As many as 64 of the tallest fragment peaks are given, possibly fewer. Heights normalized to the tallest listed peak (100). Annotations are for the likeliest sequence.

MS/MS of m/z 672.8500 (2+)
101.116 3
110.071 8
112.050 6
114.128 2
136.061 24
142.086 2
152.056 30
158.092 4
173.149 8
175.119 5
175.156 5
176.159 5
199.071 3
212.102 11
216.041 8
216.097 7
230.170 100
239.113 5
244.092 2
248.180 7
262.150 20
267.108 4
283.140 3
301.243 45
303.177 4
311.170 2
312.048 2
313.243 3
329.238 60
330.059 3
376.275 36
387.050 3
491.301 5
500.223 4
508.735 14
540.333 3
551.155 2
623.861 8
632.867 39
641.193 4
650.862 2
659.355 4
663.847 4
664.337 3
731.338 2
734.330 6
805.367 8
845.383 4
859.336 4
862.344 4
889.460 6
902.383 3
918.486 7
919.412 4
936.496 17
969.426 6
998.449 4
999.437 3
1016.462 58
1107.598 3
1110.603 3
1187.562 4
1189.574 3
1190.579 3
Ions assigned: y1 +K[TMT6plex] (376.28), y2 +D (491.30), y3 +Y[Phospho] (734.33), y4 +A (805.37), y5 +N (919.41), y6 +P (1016.46), y6^2 (508.74), b1 +[TMT6plex]-V (329.24), b3 +PN (540.33), b6 +AY[Phospho]D (969.43), y5-NH3 (902.38), y6-H2O (998.45), y6-NH3 (999.44), y6-NH3^2 (500.22), a1 (301.24), prec-H3PO4^2 (623.86), prec-H2O^2 (663.85), prec-NH3^2 (664.34), internal PN (212.10), internal PNA (283.14), internal PNAY[Phospho]D (641.19), imm Y(ph) (216.04), tag ion (230.17)
Proposed peptide: [TMT6plex]-VPNAY[Phospho]DK[TMT6plex]
How sure: confident, 99%
Elemental formula: C52[13C]8H96N11[15N]2O19P
Theoretical neutral mass: 1343.6892 Da
Mass error: -2.8 ppm
From protein: Adapter molecule crk (CRK, P46108)
Residues: 247-253
Protein's organism: Homo sapiens

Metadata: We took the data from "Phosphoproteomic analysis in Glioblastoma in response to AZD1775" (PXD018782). The sample derives from Homo sapiens. The sample: strain: patient-derived xenograft line GBM12; material: glioblastoma xenograft tumour tissue; health: glioblastoma; method: TMT10plex labelling. Digest: trypsin. Peptides were fragmented with HCD.